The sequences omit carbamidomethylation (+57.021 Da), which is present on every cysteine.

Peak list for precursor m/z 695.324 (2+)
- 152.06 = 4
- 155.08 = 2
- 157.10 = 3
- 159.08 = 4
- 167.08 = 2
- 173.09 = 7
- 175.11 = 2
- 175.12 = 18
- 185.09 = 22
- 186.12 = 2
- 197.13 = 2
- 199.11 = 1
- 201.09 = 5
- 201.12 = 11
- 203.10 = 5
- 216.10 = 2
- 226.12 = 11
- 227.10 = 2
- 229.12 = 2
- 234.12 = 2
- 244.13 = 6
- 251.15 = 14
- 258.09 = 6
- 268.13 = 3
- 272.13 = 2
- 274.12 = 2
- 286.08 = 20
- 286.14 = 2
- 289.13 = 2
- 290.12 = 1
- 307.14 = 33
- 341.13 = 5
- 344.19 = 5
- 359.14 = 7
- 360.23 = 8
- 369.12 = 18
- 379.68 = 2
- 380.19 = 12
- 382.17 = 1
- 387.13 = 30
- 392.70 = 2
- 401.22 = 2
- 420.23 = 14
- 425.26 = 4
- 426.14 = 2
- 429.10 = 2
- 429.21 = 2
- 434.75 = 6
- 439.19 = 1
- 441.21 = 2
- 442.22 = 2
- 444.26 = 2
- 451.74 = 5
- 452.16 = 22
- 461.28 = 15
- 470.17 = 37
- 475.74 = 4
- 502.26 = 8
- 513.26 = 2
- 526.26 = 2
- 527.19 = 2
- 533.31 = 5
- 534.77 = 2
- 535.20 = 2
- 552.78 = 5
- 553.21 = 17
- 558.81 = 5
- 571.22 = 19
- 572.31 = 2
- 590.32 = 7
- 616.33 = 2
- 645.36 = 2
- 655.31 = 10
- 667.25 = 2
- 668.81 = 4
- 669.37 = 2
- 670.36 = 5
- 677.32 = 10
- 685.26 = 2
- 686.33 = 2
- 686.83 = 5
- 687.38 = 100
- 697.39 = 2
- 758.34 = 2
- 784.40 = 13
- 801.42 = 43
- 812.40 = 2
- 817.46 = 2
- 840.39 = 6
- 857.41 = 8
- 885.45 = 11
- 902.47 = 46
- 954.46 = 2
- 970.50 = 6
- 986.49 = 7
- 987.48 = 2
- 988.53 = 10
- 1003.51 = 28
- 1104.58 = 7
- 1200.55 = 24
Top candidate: unassigned
Neutral mass: 1388.633 Da

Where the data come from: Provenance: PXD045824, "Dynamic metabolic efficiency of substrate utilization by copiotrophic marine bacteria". The study covers Alteromonas macleodii and Ruegeria pomeroyi DSS-3. Experimental condition: strain: DSS-3; material: cells; medium: acetate. Digestion: trypsin. Measurements were performed with Orbitrap Fusion as the instrument.